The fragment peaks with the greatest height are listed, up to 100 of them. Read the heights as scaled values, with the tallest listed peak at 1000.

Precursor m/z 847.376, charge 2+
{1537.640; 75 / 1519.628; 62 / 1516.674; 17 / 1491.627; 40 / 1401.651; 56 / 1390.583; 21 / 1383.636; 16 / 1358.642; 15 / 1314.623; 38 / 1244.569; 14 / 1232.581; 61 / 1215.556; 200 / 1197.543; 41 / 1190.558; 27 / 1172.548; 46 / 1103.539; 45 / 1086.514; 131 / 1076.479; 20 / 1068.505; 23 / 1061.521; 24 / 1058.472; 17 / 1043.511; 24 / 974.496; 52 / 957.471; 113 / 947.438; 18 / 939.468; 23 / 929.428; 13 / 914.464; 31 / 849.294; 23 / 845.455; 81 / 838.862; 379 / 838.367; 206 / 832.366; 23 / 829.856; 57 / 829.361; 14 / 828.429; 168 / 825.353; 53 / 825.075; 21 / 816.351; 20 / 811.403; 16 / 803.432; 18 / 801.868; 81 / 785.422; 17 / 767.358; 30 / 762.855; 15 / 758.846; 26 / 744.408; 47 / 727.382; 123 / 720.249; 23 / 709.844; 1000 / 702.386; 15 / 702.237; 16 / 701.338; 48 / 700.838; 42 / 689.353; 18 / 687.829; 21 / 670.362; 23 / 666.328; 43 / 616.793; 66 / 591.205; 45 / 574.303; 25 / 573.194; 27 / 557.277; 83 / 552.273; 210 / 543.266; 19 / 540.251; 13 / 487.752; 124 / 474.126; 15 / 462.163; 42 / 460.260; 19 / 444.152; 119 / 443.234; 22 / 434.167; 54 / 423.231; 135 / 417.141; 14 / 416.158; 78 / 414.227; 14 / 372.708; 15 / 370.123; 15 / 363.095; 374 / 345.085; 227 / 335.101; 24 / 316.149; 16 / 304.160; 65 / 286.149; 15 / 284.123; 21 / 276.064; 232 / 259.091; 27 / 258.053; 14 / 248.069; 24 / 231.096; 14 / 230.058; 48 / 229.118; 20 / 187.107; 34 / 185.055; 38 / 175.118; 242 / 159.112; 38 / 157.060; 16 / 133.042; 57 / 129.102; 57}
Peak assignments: a1 (133.04), int SV-CO (159.11), y1 (175.12), int SV (187.11), int VE (229.12), int ET (231.10), a2 (248.07), b2-H2O (258.05), int EE (259.09), b2 (276.06), y2-H2O (286.15), y2 (304.16), int SVE (316.15), a3 (335.10), b3-H2O (345.09), b3 (363.10), y7-H2O²⁺ (414.23), y7²⁺ (423.23), a4 (434.17), y3-NH3 (443.23), b4-H2O (444.15), y3 (460.26), b4 (462.16), y8²⁺ (487.75), y9-H2O²⁺ (543.27), y9²⁺ (552.27), y4-NH3 (557.28), b5-H2O (573.19), y4 (574.30), b5 (591.21), y10²⁺ (616.79), y11²⁺ (666.33), y5-NH3 (670.36), y12-H2O²⁺ (700.84), y12-NH3²⁺ (701.34), b6-H2O (702.24), y12²⁺ (709.84), b6 (720.25), y6-NH3 (727.38), y6 (744.41), y13-NH3²⁺ (758.85), y13²⁺ (767.36), y7-NH3 (828.43), precursor-H2O²⁺ (838.37), precursor-NH3²⁺ (838.86), y7 (845.46), b7 (849.29), y8-NH3 (957.47), y8 (974.50), y9-NH3 (1086.51), y9 (1103.54), y10-NH3 (1215.56), y10 (1232.58), y11-NH3 (1314.62), b12 (1390.58), y12-NH3 (1401.65), a13 (1491.63), y13-NH3 (1516.67), b13 (1519.63)
Likeliest peptide: C(+57.02)DSVEEETGINRER 99%
Calculated monoisotopic mass: 1692.7373 Da
Explained intensity: 83%
Cleavages seen: 12 of 13
Taxon: Homo sapiens
Residues whose order the peaks leave open: G9-I10

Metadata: Taxonomy: Homo sapiens. Conditions of this sample: clinical group: histologically normal; time: fetal; material: testis; extract: basic reversed-phase peptide fractionation; method: basic reversed-phase fractionation, LTQ Orbitrap Elite; fraction: 14. Proteins were proteolysed with trypsin. Which fragmentation method? HCD.